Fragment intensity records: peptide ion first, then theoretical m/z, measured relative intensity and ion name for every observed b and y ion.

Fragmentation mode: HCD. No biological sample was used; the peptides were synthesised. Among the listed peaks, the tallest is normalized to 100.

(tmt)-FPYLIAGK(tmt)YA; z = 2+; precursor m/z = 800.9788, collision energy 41
<pre>
m/z:377.239 | y:100 | ion:b1+
m/z:474.291 | y:13 | ion:b2+
m/z:610.376 | y:23 | ion:y3+
m/z:637.355 | y:37 | ion:b3+
m/z:667.398 | y:56 | ion:y4+
m/z:738.435 | y:74 | ion:y5+
m/z:750.439 | y:54 | ion:b4+
m/z:851.519 | y:35 | ion:y6+
m/z:863.523 | y:20 | ion:b5+
m/z:934.560 | y:9 | ion:b6+
m/z:964.603 | y:20 | ion:y7+
m/z:991.581 | y:7 | ion:b7+
m/z:1127.666 | y:10 | ion:y8+
m/z:1224.719 | y:47 | ion:y9+
</pre>

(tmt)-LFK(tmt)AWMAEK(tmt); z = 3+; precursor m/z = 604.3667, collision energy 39
<pre>
m/z:343.254 | y:58 | ion:b1+
m/z:376.276 | y:76 | ion:y1+
m/z:424.294 | y:51 | ion:b3++
m/z:459.812 | y:71 | ion:b4++
m/z:490.323 | y:27 | ion:b2+
m/z:505.318 | y:48 | ion:y2+
m/z:552.852 | y:74 | ion:b5++
m/z:576.355 | y:100 | ion:y3+
m/z:618.372 | y:46 | ion:b6++
m/z:653.891 | y:21 | ion:b7++
m/z:661.389 | y:17 | ion:y7++
m/z:707.396 | y:71 | ion:y4+
m/z:718.412 | y:24 | ion:b8++
m/z:734.923 | y:32 | ion:y8++
m/z:847.581 | y:8 | ion:b3+
m/z:893.475 | y:32 | ion:y5+
m/z:918.618 | y:8 | ion:b4+
m/z:964.512 | y:25 | ion:y6+
m/z:1104.697 | y:5 | ion:b5+
</pre>

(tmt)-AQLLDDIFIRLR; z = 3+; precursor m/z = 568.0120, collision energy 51
<pre>
m/z:175.119 | y:43 | ion:y1+
m/z:279.198 | y:2 | ion:y4++
m/z:288.203 | y:16 | ion:y2+
m/z:301.207 | y:49 | ion:b1+
m/z:352.732 | y:4 | ion:y5++
m/z:409.274 | y:10 | ion:y6++
m/z:429.266 | y:100 | ion:b2+
m/z:444.304 | y:2 | ion:y3+
m/z:466.787 | y:2 | ion:y7++
m/z:542.350 | y:31 | ion:b3+
m/z:557.388 | y:2 | ion:y4+
m/z:655.434 | y:4 | ion:b4+
m/z:704.457 | y:4 | ion:y5+
m/z:770.461 | y:9 | ion:b5+
m/z:817.541 | y:2 | ion:y6+
m/z:885.488 | y:15 | ion:b6+
m/z:932.568 | y:1 | ion:y7+
</pre>

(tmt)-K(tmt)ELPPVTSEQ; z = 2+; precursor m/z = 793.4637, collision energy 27
<pre>
m/z:147.076 | y:19 | ion:y1+
m/z:276.119 | y:5 | ion:y2+
m/z:363.151 | y:7 | ion:y3+
m/z:464.199 | y:11 | ion:y4+
m/z:512.334 | y:3 | ion:b5++
m/z:561.868 | y:44 | ion:b6++
m/z:587.428 | y:4 | ion:b1+
m/z:612.392 | y:41 | ion:b7++
m/z:655.908 | y:23 | ion:b8++
m/z:660.320 | y:5 | ion:y6+
m/z:716.471 | y:15 | ion:b2+
m/z:720.429 | y:100 | ion:b9++
m/z:757.373 | y:57 | ion:y7+
m/z:829.555 | y:63 | ion:b3+
m/z:870.457 | y:5 | ion:y8+
m/z:926.608 | y:4 | ion:b4+
m/z:1122.729 | y:14 | ion:b6+
m/z:1223.776 | y:6 | ion:b7+
m/z:1310.808 | y:3 | ion:b8+
m/z:1439.851 | y:4 | ion:b9+
</pre>

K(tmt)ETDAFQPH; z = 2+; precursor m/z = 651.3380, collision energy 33
<pre>
m/z:156.077 | y:39 | ion:y1+
m/z:253.130 | y:100 | ion:y2+
m/z:352.195 | y:2 | ion:b4++
m/z:381.188 | y:4 | ion:y3+
m/z:387.713 | y:6 | ion:b5++
m/z:461.248 | y:5 | ion:b6++
m/z:487.308 | y:7 | ion:b2+
m/z:588.355 | y:2 | ion:b3+
m/z:599.294 | y:4 | ion:y5+
m/z:703.382 | y:30 | ion:b4+
m/z:774.419 | y:22 | ion:b5+
m/z:921.488 | y:29 | ion:b6+
m/z:1049.547 | y:69 | ion:b7+
</pre>

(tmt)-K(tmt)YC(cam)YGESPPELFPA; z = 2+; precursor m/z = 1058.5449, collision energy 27
<pre>
m/z:187.108 | y:26 | ion:y2+
m/z:334.176 | y:10 | ion:y3+
m/z:587.428 | y:2 | ion:b1+
m/z:673.356 | y:2 | ion:y6+
m/z:673.844 | y:12 | ion:b7++
m/z:722.371 | y:5 | ion:b8++
m/z:750.491 | y:1 | ion:b2+
m/z:770.408 | y:13 | ion:y7+
m/z:770.897 | y:1 | ion:b9++
m/z:835.418 | y:64 | ion:b10++
m/z:857.440 | y:2 | ion:y8+
m/z:891.960 | y:100 | ion:b11++
m/z:965.495 | y:98 | ion:b12++
m/z:1014.021 | y:2 | ion:b13++
m/z:1073.585 | y:2 | ion:b4+
m/z:1130.607 | y:1 | ion:b5+
m/z:1259.649 | y:9 | ion:b6+
m/z:1346.682 | y:19 | ion:b7+
m/z:1669.830 | y:1 | ion:b10+
m/z:1782.914 | y:2 | ion:b11+
m/z:1929.982 | y:2 | ion:b12+
</pre>

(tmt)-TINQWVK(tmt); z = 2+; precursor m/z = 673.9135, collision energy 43
<pre>
m/z:331.218 | y:100 | ion:b1+
m/z:376.276 | y:74 | ion:y1+
m/z:444.302 | y:27 | ion:b2+
m/z:475.344 | y:36 | ion:y2+
m/z:558.345 | y:31 | ion:b3+
m/z:661.423 | y:18 | ion:y3+
m/z:686.403 | y:33 | ion:b4+
m/z:789.482 | y:5 | ion:y4+
m/z:872.483 | y:11 | ion:b5+
m/z:903.525 | y:7 | ion:y5+
m/z:971.551 | y:4 | ion:b6+
m/z:1016.609 | y:3 | ion:y6+
</pre>

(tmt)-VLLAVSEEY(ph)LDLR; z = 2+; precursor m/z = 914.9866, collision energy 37
<pre>
m/z:175.119 | y:33 | ion:y1+
m/z:288.203 | y:100 | ion:y2+
m/z:329.239 | y:50 | ion:b1+
m/z:442.323 | y:42 | ion:b2+
m/z:555.407 | y:25 | ion:b3+
m/z:626.444 | y:31 | ion:b4+
m/z:725.512 | y:21 | ion:b5+
m/z:759.344 | y:6 | ion:y5+
m/z:812.544 | y:6 | ion:b6+
m/z:941.587 | y:7 | ion:b7+
m/z:1104.461 | y:12 | ion:y8+
m/z:1203.529 | y:7 | ion:y9+
m/z:1274.566 | y:11 | ion:y10+
m/z:1387.651 | y:8 | ion:y11+
m/z:1500.734 | y:8 | ion:y12+
</pre>

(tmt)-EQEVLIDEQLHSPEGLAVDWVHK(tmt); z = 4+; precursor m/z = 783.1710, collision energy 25
<pre>
m/z:257.171 | y:23 | ion:y2++
m/z:306.705 | y:9 | ion:y3++
m/z:376.276 | y:23 | ion:y1+
m/z:399.745 | y:14 | ion:y4++
m/z:457.258 | y:5 | ion:y5++
m/z:513.335 | y:45 | ion:y2+
m/z:568.640 | y:14 | ion:y13+++
m/z:612.403 | y:9 | ion:y3+
m/z:692.035 | y:14 | ion:y16+++
m/z:715.382 | y:9 | ion:b4+
m/z:740.411 | y:50 | ion:y11++
m/z:783.927 | y:100 | ion:y12++
m/z:798.482 | y:5 | ion:y4+
m/z:825.930 | y:27 | ion:b12++
m/z:828.466 | y:23 | ion:b5+
m/z:852.457 | y:32 | ion:y13++
m/z:908.999 | y:9 | ion:y14++
m/z:913.509 | y:5 | ion:y5+
m/z:918.803 | y:9 | ion:b22+++
m/z:941.551 | y:9 | ion:b6+
m/z:967.489 | y:14 | ion:b15++
m/z:1024.031 | y:14 | ion:b16++
m/z:1056.578 | y:14 | ion:b7+
m/z:1059.549 | y:18 | ion:b17++
m/z:1109.084 | y:9 | ion:b18++
m/z:1166.597 | y:36 | ion:b19++
m/z:1185.620 | y:5 | ion:b8+
m/z:1259.637 | y:5 | ion:b20++
m/z:1309.171 | y:9 | ion:b21++
m/z:1426.763 | y:5 | ion:b10+
</pre>

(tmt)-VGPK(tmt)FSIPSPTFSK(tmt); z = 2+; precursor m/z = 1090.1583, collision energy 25
<pre>
m/z:329.239 | y:28 | ion:b1+
m/z:376.276 | y:23 | ion:y1+
m/z:386.260 | y:7 | ion:b2+
m/z:463.308 | y:16 | ion:y2+
m/z:610.376 | y:8 | ion:y3+
m/z:808.477 | y:19 | ion:y5+
m/z:840.571 | y:11 | ion:b4+
m/z:859.008 | y:4 | ion:b12++
m/z:895.509 | y:5 | ion:y6+
m/z:897.532 | y:21 | ion:y12++
m/z:902.524 | y:6 | ion:b13++
m/z:926.043 | y:98 | ion:y13++
m/z:987.639 | y:15 | ion:b5+
m/z:992.561 | y:100 | ion:y7+
m/z:1074.671 | y:12 | ion:b6+
m/z:1105.646 | y:8 | ion:y8+
m/z:1187.755 | y:85 | ion:b7+
m/z:1192.677 | y:14 | ion:y9+
m/z:1339.746 | y:11 | ion:y10+
m/z:1371.840 | y:14 | ion:b9+
m/z:1569.940 | y:4 | ion:b11+
m/z:1717.009 | y:4 | ion:b12+
m/z:1851.078 | y:10 | ion:y13+
</pre>

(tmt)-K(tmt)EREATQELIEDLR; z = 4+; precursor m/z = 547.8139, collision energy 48
<pre>
m/z:175.119 | y:39 | ion:y1+
m/z:288.203 | y:100 | ion:y2+
m/z:291.529 | y:1 | ion:b3+++
m/z:294.218 | y:2 | ion:b1++
m/z:334.543 | y:2 | ion:b4+++
m/z:358.739 | y:4 | ion:b2++
m/z:391.905 | y:3 | ion:b6+++
m/z:403.230 | y:6 | ion:y3+
m/z:434.591 | y:7 | ion:b7+++
m/z:436.790 | y:2 | ion:b3++
m/z:477.605 | y:5 | ion:b8+++
m/z:501.311 | y:4 | ion:b4++
m/z:532.273 | y:9 | ion:y4+
m/z:536.829 | y:3 | ion:b5++
m/z:587.353 | y:9 | ion:b6++
m/z:645.357 | y:10 | ion:y5+
m/z:651.383 | y:12 | ion:b7++
m/z:715.904 | y:9 | ion:b8++
m/z:758.441 | y:5 | ion:y6+
m/z:772.446 | y:2 | ion:b9++
</pre>

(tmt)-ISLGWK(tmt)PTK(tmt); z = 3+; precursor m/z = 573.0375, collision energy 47
<pre>
m/z:343.254 | y:38 | ion:b1+
m/z:376.276 | y:39 | ion:y1+
m/z:430.286 | y:39 | ion:b2+
m/z:466.321 | y:6 | ion:y4++
m/z:477.323 | y:17 | ion:y2+
m/z:543.370 | y:14 | ion:b3+
m/z:559.360 | y:3 | ion:y5++
m/z:572.368 | y:10 | ion:b6++
m/z:574.376 | y:100 | ion:y3+
m/z:587.871 | y:5 | ion:y6++
m/z:600.392 | y:33 | ion:b4+
m/z:687.929 | y:5 | ion:y8++
m/z:786.471 | y:10 | ion:b5+
m/z:931.634 | y:4 | ion:y4+
</pre>